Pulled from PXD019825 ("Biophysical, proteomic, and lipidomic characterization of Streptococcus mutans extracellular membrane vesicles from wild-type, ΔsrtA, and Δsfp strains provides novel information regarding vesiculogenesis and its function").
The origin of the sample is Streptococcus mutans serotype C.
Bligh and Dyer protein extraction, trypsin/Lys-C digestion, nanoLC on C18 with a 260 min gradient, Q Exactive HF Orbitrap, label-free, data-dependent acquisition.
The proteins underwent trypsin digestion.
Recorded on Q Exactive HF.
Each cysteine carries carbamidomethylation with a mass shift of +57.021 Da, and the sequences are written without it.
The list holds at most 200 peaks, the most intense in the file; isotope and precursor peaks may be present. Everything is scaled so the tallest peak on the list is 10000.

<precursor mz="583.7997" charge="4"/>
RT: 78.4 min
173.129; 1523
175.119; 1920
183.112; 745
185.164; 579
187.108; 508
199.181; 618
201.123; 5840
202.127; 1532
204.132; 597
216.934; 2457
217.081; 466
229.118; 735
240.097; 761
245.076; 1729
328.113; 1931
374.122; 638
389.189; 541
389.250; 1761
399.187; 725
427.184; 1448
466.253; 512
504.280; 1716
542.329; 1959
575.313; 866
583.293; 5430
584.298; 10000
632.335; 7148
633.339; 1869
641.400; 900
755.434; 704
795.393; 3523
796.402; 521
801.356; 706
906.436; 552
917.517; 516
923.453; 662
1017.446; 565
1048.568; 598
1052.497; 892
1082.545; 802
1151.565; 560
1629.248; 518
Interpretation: SLKNVVNPDDVVEQYGADTLR
P(correct): 99%
Formula: C100H162N28O36
Mass error: -0.4 ppm
Cleavages seen: 14 of 20
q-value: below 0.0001
Protein's organism: Streptococcus mutans
Labelled peaks: [(175.119, "y1"), (389.250, "y3"), (504.280, "y4"), (575.313, "y5"), (632.335, "y6"), (795.393, "y7"), (923.453, "y8"), (1052.497, "y9"), (1151.565, "y10"), (201.123, "b2"), (542.329, "b5"), (641.400, "b6"), (755.434, "b7"), (1082.545, "b10"), (906.436, "y8-NH3"), (183.112, "b2-H2O"), (173.129, "a2"), (217.081, "internal DT"), (229.118, "internal VE"), (328.113, "internal PDD"), (427.184, "internal PDDV"), (202.127, "b2 M+1"), (633.339, "y6 M+1"), (796.402, "y7 M+1")]